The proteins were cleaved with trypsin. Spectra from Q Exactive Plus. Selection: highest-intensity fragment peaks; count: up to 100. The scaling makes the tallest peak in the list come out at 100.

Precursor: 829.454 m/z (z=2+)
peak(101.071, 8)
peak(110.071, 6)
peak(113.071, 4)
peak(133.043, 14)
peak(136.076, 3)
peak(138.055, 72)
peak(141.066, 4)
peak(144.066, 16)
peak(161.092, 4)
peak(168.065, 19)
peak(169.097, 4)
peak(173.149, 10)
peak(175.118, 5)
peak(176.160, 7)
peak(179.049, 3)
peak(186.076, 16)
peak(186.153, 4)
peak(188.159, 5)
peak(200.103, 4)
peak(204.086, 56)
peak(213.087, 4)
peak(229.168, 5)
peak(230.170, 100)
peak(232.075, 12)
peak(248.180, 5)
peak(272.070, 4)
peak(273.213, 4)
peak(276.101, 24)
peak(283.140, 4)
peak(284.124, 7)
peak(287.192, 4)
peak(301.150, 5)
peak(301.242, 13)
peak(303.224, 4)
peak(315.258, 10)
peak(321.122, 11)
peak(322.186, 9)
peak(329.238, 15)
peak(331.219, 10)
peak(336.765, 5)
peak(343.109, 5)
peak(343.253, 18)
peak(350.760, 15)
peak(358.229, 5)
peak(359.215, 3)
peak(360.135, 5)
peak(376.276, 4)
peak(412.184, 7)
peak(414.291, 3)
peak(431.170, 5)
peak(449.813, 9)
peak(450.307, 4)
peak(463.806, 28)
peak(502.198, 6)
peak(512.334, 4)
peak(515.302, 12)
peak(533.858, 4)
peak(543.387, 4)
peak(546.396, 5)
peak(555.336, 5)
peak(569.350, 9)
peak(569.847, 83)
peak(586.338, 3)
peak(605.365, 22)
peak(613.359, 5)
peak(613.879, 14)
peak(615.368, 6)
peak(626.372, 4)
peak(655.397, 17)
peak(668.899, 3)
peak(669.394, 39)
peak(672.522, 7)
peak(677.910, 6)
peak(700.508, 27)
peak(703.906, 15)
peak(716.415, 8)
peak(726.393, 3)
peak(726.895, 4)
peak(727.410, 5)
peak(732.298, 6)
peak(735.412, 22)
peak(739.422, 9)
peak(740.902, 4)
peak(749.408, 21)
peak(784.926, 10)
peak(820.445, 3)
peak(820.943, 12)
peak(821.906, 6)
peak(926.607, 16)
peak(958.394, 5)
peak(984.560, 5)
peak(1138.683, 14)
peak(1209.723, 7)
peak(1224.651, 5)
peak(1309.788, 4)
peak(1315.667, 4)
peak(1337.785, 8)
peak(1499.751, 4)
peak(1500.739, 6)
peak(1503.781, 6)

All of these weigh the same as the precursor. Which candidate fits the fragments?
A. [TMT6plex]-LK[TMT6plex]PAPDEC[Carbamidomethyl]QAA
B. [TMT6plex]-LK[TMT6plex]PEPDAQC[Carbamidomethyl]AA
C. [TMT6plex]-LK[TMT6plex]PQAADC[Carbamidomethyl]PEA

B, peptide [TMT6plex]-LK[TMT6plex]PEPDAQC[Carbamidomethyl]AA. Matches (b and y ions) = 9 for A, 16 for B and 5 for C.

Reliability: confident, 99%
Marked peaks:
mz,ion
101.071,imm(Q)
133.043,imm(C(cam))
161.092,y2
230.170,whole tag
284.124,PDA internal
315.258,a1
321.122,y3
343.253,b1
360.135,AQC[Carbamidomethyl] internal
412.184,PDAQ internal
431.170,y4-H2O
512.334,b5++
569.847,b6++
605.365,b7++
669.394,b8++
672.522,a2
700.508,b2
732.298,y7
740.902,b9-NH3++
749.408,b9++
784.926,b10++
820.445,parent-H2O++
820.943,parent-NH3++
926.607,b4
958.394,y9
1138.683,b6
1209.723,b7
1309.788,a8
1337.785,b8